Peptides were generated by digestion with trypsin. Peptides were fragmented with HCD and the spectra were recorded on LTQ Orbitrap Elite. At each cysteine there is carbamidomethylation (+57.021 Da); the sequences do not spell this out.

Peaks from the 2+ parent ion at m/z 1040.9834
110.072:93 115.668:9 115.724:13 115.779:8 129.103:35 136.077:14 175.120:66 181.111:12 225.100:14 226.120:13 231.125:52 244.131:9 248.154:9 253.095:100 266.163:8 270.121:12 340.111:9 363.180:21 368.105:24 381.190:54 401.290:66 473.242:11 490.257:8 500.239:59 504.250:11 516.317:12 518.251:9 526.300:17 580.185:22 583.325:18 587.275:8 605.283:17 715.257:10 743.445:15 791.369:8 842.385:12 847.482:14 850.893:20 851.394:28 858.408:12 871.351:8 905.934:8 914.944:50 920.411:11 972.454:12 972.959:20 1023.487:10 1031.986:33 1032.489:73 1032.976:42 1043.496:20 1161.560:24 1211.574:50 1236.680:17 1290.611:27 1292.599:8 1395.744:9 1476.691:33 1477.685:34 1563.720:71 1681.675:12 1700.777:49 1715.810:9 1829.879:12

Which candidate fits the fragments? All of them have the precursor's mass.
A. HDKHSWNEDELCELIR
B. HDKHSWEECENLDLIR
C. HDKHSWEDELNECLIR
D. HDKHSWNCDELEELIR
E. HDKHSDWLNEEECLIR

B fits best. Series b and y, matched ions: 14 for A, 18 for B, 16 for C, 14 for D and 12 for E.

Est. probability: 0.99
Marked peaks: 175.120 -> y1 | 401.290 -> y3 | 516.317 -> y4 | 743.445 -> y6 | 1161.560 -> y9 | 1290.611 -> y10 | 1476.691 -> y11 | 1563.720 -> y12 | 1700.777 -> y13 | 850.893 -> y13(2+) | 914.944 -> y14(2+) | 972.454 -> y15(2+) | 253.095 -> b2 | 381.190 -> b3 | 518.251 -> b4 | 605.283 -> b5 | 791.369 -> b6 | 920.411 -> b7 | 842.385 -> y13-NH3(2+) | 905.934 -> y14-H2O(2+) | 363.180 -> b3-H2O | 500.239 -> b4-H2O | 587.275 -> b5-H2O | 225.100 -> a2 | 490.257 -> a4 | 1031.986 -> precursor-H2O(2+) | 244.131 -> int(DK) | 266.163 -> int(KH) | 110.072 -> imm(H) | 851.394 -> y13(2+) iso1 | 972.959 -> y15(2+) iso1 | 1032.489 -> precursor-H2O(2+) iso1 | 1477.685 -> y11 iso1